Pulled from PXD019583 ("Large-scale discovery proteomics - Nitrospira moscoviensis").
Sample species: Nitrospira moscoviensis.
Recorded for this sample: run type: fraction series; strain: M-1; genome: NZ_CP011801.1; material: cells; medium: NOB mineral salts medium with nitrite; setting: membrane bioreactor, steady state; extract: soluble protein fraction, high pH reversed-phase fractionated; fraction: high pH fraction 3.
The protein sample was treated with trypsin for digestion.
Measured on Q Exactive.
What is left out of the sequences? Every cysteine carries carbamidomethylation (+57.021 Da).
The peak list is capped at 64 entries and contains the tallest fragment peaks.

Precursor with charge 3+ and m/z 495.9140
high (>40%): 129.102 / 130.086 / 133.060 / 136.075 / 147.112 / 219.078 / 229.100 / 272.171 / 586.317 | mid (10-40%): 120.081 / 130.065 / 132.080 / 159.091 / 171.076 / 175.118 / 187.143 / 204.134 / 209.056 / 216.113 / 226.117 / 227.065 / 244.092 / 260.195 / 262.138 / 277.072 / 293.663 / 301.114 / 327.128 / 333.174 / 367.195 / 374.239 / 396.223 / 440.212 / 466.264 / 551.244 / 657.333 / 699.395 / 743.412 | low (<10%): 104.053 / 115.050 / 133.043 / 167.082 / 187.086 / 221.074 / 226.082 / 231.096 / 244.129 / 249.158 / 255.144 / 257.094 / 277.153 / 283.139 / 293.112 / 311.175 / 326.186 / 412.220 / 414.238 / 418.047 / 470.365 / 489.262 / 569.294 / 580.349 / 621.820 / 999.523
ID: DQGWGDKLPDNLK 99%
Modified residues: none | Precursor mass error: -3.9 ppm | Intensity explained: 38% | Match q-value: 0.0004 | Protein's organism: Nitrospira moscoviensis | Precursor neutral mass: 1484.720 Da | Order taken from the database: D1-Q2, G5-K7
Assignments: 147.112 y1 | 260.195 y2 | 374.239 y3 | 489.262 y4 | 586.317 y5 | 293.663 y5++ | 699.395 y6 | 999.523 y9 | 621.820 y11++ | 244.092 b2 | 301.114 b3 | 129.102 y1-H2O | 130.086 y1-NH3 | 569.294 y5-NH3 | 226.082 b2-H2O | 227.065 b2-NH3 | 327.128 internal-PDN | 440.212 internal-LPDN | 159.091 immonium W